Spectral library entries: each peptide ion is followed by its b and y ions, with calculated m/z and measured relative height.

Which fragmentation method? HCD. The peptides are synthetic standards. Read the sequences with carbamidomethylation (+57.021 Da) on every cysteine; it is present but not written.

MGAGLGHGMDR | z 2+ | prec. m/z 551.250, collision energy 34
mz:175.119 ab:31 (y1+)
mz:189.069 ab:30 (b2+)
mz:260.106 ab:9 (b3+)
mz:290.146 ab:3 (y2+)
mz:308.137 ab:14 (y5++)
mz:317.128 ab:15 (b4+)
mz:336.648 ab:18 (y6++)
mz:393.190 ab:9 (y7++)
mz:421.186 ab:6 (y3+)
mz:421.701 ab:27 (y8++)
mz:430.212 ab:2 (b5+)
mz:457.219 ab:22 (y9++)
mz:478.208 ab:45 (y4+)
mz:485.730 ab:36 (y10++)
mz:615.267 ab:31 (y5+)
mz:624.292 ab:6 (b7+)
mz:672.288 ab:100 (y6+)
mz:681.314 ab:2 (b8+)
mz:785.372 ab:18 (y7+)
mz:842.394 ab:37 (y8+)
mz:913.431 ab:17 (y9+)
mz:927.381 ab:4 (b10+)
mz:970.452 ab:40 (y10+)

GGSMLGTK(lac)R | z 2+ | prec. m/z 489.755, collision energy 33
mz:115.050 ab:1 (b2+)
mz:175.119 ab:27 (y1+)
mz:202.082 ab:17 (b3+)
mz:323.698 ab:2 (y5++)
mz:333.123 ab:4 (b4+)
mz:375.235 ab:3 (y2+)
mz:446.207 ab:1 (b5+)
mz:476.283 ab:36 (y3+)
mz:503.228 ab:1 (b6+)
mz:533.304 ab:100 (y4+)
mz:646.388 ab:62 (y5+)
mz:777.429 ab:6 (y6+)
mz:864.461 ab:2 (y7+)

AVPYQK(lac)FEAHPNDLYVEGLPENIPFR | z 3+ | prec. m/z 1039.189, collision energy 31
mz:171.113 ab:14 (b2+)
mz:175.119 ab:11 (y1+)
mz:268.166 ab:4 (b3+)
mz:322.187 ab:1 (y2+)
mz:388.208 ab:1 (y6++)
mz:419.240 ab:21 (y3+)
mz:431.229 ab:1 (b4+)
mz:436.735 ab:25 (y7++)
mz:493.277 ab:4 (y8++)
mz:532.324 ab:2 (y4+)
mz:559.287 ab:2 (b5+)
mz:635.843 ab:1 (y11++)
mz:646.367 ab:4 (y5+)
mz:759.404 ab:2 (b6+)
mz:775.410 ab:3 (y6+)
mz:872.462 ab:100 (y7+)
mz:906.472 ab:1 (b7+)
mz:923.444 ab:9 (b15++)
mz:985.547 ab:8 (y8+)
mz:1005.508 ab:2 (y17++)
mz:1035.515 ab:1 (b8+)
mz:1037.500 ab:13 (b17++)
mz:1041.026 ab:3 (y18++)
mz:1042.568 ab:34 (y9+)
mz:1106.552 ab:1 (b9+)
mz:1171.079 ab:2 (b20++)
mz:1171.611 ab:42 (y10+)
mz:1179.082 ab:9 (y20++)
mz:1235.600 ab:1 (b21++)
mz:1270.679 ab:11 (y11+)
mz:1279.140 ab:9 (y21++)
mz:1340.663 ab:1 (b11+)
mz:1343.169 ab:8 (y22++)
mz:1349.163 ab:2 (b23++)
mz:1424.701 ab:3 (y23++)
mz:1433.742 ab:1 (y12+)
mz:1473.227 ab:13 (y24++)
mz:1546.826 ab:1 (y13+)
mz:1661.853 ab:1 (y14+)
mz:1775.896 ab:1 (y15+)
mz:1872.949 ab:4 (y16+)